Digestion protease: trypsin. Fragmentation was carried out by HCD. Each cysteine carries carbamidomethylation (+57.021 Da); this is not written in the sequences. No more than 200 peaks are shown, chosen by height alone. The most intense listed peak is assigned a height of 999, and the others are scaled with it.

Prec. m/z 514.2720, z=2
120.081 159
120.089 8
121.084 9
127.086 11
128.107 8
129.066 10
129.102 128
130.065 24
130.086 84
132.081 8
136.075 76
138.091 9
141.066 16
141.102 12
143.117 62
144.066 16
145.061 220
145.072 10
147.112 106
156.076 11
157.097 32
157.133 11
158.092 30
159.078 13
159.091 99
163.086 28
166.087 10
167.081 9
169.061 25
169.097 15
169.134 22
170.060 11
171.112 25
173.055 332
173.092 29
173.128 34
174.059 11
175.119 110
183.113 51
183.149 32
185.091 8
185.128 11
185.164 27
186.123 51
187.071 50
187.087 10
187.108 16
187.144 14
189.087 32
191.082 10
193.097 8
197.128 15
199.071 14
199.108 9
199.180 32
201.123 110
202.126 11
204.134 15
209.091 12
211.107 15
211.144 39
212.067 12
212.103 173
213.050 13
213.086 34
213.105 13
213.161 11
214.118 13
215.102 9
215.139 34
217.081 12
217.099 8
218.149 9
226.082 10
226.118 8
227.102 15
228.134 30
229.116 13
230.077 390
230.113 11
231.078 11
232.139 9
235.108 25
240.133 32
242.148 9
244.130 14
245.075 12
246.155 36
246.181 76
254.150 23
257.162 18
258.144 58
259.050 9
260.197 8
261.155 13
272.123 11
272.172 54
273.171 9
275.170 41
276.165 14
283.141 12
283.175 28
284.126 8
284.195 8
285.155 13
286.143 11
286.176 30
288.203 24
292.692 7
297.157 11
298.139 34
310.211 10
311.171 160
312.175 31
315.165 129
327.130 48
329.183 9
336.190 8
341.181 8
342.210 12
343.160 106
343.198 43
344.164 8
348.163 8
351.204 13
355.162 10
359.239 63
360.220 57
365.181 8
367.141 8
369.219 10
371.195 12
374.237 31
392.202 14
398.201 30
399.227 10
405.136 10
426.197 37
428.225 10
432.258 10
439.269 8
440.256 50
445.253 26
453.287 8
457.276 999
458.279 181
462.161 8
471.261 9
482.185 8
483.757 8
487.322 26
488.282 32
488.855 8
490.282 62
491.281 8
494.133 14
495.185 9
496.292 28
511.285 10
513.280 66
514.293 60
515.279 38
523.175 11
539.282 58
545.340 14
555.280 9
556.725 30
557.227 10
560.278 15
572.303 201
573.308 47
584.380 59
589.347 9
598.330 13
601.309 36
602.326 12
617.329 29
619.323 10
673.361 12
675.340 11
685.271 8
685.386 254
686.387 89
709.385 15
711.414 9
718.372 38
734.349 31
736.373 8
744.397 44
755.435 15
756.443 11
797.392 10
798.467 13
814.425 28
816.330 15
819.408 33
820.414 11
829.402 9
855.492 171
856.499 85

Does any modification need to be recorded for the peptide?
Yes, modified as follows: carbamylation on the N-terminus.

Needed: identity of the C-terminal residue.
It is lysine (K).

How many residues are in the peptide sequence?
The peptide has 9 residues.

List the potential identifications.
(carb)-EGLLDPNVK (almost certain, 99%)

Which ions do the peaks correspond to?
- 129.102: y1-H2O
- 130.086: y1-NH3
- 143.117: int. GL-CO
- 145.061: a1
- 147.112: y1
- 171.112: int. GL
- 173.055: b1
- 174.059: b1 13C
- 185.091: int. DP-CO
- 186.123: int. NV-CO
- 201.123: int. LD-CO
- 202.126: int. LD-CO 13C
- 212.067: b2-H2O
- 212.103: int. PN
- 213.086: int. DP
- 213.105: int. PN 13C
- 214.118: int. NV
- 229.116: int. LD
- 230.077: b2
- 231.078: b2 13C
- 246.181: y2
- 284.195: int. GLL
- 311.171: int. PNV
- 312.175: int. PNV 13C
- 315.165: a3
- 327.130: int. DPN
- 343.160: b3
- 343.198: y6++
- 344.164: b3 13C
- 360.220: y3
- 426.197: int. DPNV
- 457.276: y4
- 458.279: y4 13C
- 555.280: y5-NH3
- 572.303: y5
- 573.308: y5 13C
- 685.386: y6
- 686.387: y6 13C
- 798.467: y7
- 855.492: y8
- 856.499: y8 13C